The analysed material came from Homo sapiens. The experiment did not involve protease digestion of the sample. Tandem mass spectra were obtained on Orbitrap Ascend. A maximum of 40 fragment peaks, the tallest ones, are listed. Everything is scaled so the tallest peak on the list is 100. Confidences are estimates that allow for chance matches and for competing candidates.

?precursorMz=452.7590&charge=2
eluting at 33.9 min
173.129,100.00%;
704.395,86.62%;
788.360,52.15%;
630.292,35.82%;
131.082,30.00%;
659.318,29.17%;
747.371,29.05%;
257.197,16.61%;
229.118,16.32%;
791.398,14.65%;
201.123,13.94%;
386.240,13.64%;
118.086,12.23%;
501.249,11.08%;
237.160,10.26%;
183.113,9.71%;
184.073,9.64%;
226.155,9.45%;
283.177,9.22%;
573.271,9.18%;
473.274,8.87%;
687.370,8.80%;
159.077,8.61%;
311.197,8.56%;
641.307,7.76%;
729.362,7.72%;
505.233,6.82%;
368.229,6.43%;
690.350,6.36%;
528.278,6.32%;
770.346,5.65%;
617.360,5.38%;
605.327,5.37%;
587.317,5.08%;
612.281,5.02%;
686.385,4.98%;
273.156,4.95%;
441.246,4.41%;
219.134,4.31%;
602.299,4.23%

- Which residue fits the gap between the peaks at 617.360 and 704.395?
  It works out to 87.035, which fits serine (S) (residue mass 87.032).

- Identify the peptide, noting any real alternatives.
  TVSGKLSNV (99%)

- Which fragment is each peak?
  118.09: y1 +V
617.36: y6
704.40: y7 +S
201.12: b2 +TV
473.27: b5 +SGK
686.39: y7-H2O
687.37: y7-NH3
183.11: b2-H2O
173.13: a2
273.16: internal SGK
386.24: internal SGKL
Another precursor seems to contribute: SAGPKSMEV, charge 2, m/z 453.22; its peaks: b2 159.08, b5 441.25, b6 528.28, b7 659.32, y6 690.35, y7 747.37, b8 788.36